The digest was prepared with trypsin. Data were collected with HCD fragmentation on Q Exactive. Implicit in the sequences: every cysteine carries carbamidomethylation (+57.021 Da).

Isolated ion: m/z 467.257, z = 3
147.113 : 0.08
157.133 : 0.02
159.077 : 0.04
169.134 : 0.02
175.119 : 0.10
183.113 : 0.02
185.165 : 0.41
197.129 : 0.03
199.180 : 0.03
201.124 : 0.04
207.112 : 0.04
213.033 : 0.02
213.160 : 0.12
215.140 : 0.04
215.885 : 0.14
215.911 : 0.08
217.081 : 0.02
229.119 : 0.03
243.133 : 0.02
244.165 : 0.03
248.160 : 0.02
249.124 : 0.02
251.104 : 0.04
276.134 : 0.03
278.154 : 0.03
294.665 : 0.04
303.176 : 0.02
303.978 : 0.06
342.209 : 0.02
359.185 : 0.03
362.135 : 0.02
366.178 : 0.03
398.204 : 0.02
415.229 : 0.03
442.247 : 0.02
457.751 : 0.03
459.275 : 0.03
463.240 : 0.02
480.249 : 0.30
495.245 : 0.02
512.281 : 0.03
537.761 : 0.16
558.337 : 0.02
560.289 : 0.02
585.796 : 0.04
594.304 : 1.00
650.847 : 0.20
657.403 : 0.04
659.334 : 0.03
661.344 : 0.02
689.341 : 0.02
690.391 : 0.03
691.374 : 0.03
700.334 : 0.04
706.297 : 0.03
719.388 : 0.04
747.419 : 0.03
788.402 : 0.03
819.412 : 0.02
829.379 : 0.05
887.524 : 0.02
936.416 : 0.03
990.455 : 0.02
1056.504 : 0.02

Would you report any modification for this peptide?
No, nothing to report.

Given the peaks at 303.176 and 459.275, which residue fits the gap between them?
The spacing of 156.099 matches arginine (R), whose residue mass is 156.101.

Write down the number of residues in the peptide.
Length: 11 residues.

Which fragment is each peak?
y1 175.119 | y2 303.176 | y3 459.275 | y4(2+) 294.665 | y5(2+) 359.185 | y7(2+) 480.249 | y8(2+) 537.761 | y9(2+) 594.304 | y10(2+) 650.847 | b2 213.160 | y3-NH3 442.247 | y5-NH3 700.334 | y6-NH3 829.379 | y8-H2O 1056.504 | y9-NH3(2+) 585.796 | a2 185.165 | int LD-CO 201.124 | int LE-CO 215.140 | int LD 229.119 | int LE 243.133

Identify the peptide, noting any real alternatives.
- VILDLEEERQR	99%